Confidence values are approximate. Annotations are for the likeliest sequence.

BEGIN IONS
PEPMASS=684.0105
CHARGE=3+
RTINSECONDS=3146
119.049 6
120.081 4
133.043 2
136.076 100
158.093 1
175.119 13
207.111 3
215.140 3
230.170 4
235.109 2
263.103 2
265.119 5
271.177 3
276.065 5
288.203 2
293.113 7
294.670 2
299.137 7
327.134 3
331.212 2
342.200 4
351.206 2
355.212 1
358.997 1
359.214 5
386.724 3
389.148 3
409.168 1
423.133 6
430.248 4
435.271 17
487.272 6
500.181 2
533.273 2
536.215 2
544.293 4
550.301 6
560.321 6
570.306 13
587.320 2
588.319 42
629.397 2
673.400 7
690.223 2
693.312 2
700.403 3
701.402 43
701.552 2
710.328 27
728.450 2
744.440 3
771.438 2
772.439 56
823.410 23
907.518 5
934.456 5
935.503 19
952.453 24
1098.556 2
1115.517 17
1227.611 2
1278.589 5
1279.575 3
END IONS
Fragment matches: 175.119 = y_1 +R | 288.203 = y_2 +L | 435.271 = y_3 +F | 550.301 = y_4 +D | 710.328 = y_5 +C(+57.02) | 823.410 = y_6 +I | 952.453 = y_7 +E | 1115.517 = y_8 +Y | 1278.589 = y_9 +Y | 359.214 = b_1 +(+229.16)-E | 430.248 = b_2 +A | 487.272 = b_3 +G | 588.319 = b_4 +T | 701.402 = b_5 +L | 772.439 = b_6 +A | 935.503 = b_7 +Y | 1098.556 = b_8 +Y | 1227.611 = b_9 +E | 158.093 = y_1-NH3 | 271.177 = y_2-NH3 | 533.273 = y_4-NH3 | 570.306 = b_4-H2O | 560.321 = a_4 | 744.440 = a_6 | 207.111 = int AY-CO | 215.140 = int TL | 235.109 = int AY | 263.103 = int DF | 265.119 = int YE-CO | 276.065 = int C(+57.02)D | 293.113 = int YE | 299.137 = int YY-CO | 327.134 = int YY | 389.148 = int IC(+57.02)D | 423.133 = int C(+57.02)DF | 536.215 = int IC(+57.02)DF | 120.081 = imm. F | 133.043 = imm. C(cam) | 136.076 = imm. Y | 230.170 = whole tag
ID: (+229.16)-EAGTLAYYEIC(+57.02)DFLR
Confidence: near certain, 99%
Mods: a TMT 6/10/11-plex tag on the N-terminus and carbamidomethylation on C11
Formula: C90[13C]4H141N20[15N]O28S
Explained intensity: 89%
Source protein: Chitinase-3-like protein 1 (CHI3L1, P36222)
Residues: 290-304
Species: Homo sapiens
Order not shown by the fragments: none

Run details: Material from Homo sapiens was analysed. Sample conditions: material: vitreous humor. The protease used was trypsin. Peptides were fragmented with HCD and the spectra were recorded on Orbitrap Exploris 480.